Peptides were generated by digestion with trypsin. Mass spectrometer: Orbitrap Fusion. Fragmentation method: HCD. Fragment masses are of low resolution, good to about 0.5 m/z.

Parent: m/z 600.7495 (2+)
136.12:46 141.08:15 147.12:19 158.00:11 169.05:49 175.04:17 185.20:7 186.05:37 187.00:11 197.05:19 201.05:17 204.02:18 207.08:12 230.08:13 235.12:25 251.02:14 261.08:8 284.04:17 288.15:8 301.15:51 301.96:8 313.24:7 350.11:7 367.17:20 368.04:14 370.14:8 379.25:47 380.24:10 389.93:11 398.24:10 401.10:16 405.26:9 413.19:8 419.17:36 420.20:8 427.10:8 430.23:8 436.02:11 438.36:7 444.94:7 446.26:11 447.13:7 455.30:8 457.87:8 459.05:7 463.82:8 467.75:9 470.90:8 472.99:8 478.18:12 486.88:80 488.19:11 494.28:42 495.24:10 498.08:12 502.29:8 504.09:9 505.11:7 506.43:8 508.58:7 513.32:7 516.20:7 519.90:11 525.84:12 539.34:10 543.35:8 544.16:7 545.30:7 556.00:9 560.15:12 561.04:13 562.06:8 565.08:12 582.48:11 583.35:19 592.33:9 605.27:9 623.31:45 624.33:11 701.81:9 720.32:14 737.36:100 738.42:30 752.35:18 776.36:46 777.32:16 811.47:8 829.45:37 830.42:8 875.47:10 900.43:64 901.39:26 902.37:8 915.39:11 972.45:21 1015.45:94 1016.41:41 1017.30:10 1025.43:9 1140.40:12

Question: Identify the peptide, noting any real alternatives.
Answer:
1) ANDYNEDGFR (very strong)

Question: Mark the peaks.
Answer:
175.04	y1
379.25	y3
494.28	y4
623.31	y5
737.36	y6
900.43	y7
1015.45	y8
186.05	b2
301.15	b3
605.27	y5-H2O
720.32	y6-NH3
169.05	b2-NH3
284.04	b3-NH3
446.26	b4-H2O
560.15	b5-H2O
136.12	Y immonium
380.24	y3 iso1
495.24	y4 iso1
624.33	y5 iso1
738.42	y6 iso1
901.39	y7 iso1
1016.41	y8 iso1

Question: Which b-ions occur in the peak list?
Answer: b2 and b3.

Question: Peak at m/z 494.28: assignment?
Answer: What appears at m/z 494.28 is y4, namely the last 4 residues (DGFR), charge 1+.

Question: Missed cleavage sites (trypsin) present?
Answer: No missed cleavages.

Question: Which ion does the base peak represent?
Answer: Peak at m/z 737.36, assigned y6: the last 6 residues (NEDGFR), charge 1+.